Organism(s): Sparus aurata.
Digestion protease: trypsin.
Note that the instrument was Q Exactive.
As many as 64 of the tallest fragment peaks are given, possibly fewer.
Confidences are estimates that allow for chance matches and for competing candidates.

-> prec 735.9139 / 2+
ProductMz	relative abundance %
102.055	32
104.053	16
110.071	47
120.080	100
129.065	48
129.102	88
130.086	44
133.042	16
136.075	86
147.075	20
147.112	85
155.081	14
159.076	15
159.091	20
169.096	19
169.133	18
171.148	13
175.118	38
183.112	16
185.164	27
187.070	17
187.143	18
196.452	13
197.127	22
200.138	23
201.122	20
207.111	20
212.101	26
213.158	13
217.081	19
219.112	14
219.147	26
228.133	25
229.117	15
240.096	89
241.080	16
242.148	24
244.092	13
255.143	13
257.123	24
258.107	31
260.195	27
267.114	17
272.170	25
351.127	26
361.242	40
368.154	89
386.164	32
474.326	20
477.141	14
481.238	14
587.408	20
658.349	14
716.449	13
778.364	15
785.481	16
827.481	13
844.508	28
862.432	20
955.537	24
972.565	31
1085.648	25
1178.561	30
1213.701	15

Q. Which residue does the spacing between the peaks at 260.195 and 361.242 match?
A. Taking the difference yields 101.047, in agreement with threonine (T), residue mass 101.048.

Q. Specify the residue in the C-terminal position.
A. That is lysine (K).

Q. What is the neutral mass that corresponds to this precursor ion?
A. A neutral mass of 1469.813 Da follows from (m/z − 1.00728) × 2.

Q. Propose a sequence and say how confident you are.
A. EQQLQQELLTLK (confidence 0.99)

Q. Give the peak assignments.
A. 102.055 [a1] | 129.102 [y1-H2O] | 130.086 [y1-NH3] | 147.112 [y1] | 240.096 [b2-H2O] | 241.080 [b2-NH3] | 258.107 [b2] | 260.195 [y2] | 361.242 [y3] | 368.154 [b3-H2O] | 386.164 [b3] | 474.326 [y4] | 481.238 [b4-H2O] | 587.408 [y5] | 716.449 [y6] | 827.481 [y7-NH3] | 844.508 [y7] | 955.537 [y8-NH3] | 972.565 [y8] | 1085.648 [y9] | 1213.701 [y10]

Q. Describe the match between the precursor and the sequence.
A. By calculation the m/z is 735.9118, which means an error of +2.9 ppm.

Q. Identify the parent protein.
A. Histone deacetylase (HDAC4, A0A671XB71), residues 86 to 97.

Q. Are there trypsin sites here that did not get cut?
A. It has none.